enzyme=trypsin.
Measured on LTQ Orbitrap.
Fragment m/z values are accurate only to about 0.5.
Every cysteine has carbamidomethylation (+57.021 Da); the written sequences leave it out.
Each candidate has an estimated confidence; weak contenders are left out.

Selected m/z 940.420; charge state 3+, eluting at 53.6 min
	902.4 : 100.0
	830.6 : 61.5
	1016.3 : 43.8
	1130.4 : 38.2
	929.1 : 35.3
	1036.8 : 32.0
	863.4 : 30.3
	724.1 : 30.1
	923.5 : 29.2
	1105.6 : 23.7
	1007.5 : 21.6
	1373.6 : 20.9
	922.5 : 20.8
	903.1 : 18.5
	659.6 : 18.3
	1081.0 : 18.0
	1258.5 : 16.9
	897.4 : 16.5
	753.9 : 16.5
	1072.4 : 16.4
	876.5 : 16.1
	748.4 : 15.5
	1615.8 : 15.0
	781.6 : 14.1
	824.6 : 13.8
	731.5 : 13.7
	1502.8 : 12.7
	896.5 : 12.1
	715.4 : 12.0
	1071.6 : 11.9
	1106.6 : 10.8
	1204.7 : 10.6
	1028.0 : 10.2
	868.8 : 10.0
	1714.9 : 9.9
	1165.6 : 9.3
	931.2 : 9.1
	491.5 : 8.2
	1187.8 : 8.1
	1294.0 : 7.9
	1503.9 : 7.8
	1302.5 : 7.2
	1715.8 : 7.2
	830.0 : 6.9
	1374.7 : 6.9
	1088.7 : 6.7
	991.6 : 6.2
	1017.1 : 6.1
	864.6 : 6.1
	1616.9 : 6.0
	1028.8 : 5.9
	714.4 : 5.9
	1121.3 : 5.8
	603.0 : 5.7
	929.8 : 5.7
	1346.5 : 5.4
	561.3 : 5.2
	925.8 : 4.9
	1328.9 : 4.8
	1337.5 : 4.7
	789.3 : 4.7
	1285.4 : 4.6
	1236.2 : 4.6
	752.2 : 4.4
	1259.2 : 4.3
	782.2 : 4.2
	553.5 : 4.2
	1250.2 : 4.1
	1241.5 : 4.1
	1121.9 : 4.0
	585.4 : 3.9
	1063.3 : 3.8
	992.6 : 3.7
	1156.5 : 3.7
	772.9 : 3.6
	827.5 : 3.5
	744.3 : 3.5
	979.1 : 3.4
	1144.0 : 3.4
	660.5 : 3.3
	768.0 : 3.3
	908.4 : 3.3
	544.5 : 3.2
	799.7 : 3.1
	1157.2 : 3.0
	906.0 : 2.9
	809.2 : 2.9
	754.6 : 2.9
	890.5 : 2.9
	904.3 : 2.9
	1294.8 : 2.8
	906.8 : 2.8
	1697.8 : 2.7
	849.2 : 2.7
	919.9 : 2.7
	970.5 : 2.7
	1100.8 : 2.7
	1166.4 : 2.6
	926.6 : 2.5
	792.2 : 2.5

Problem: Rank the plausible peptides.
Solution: DTDNDVEPTRDDEIVNKDQEGEASK
Probability: 99%
Not ruled out: none in contention

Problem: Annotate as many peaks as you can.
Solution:
902.4  y24^3
1016.3  y18^2
1130.4  y20^2
1036.8  b18^2
863.4  y8
724.1  y13^2
1105.6  y10
1373.6  b12
659.6  y12^2
1081.0  y19^2
1258.5  b11
753.9  y20^3
748.4  y7
1615.8  b14
781.6  y14^2
1071.6  y19-18^2
1106.6  y10 isotope
1204.7  y11
868.8  y23^3
1714.9  b15
491.5  y5
1187.8  y21^2
1715.8  b15 isotope
1374.7  b12 isotope
991.6  y9
1616.9  b14 isotope
561.3  b5
789.3  b7
992.6  y9 isotope
979.1  b17^2
1697.8  b15-17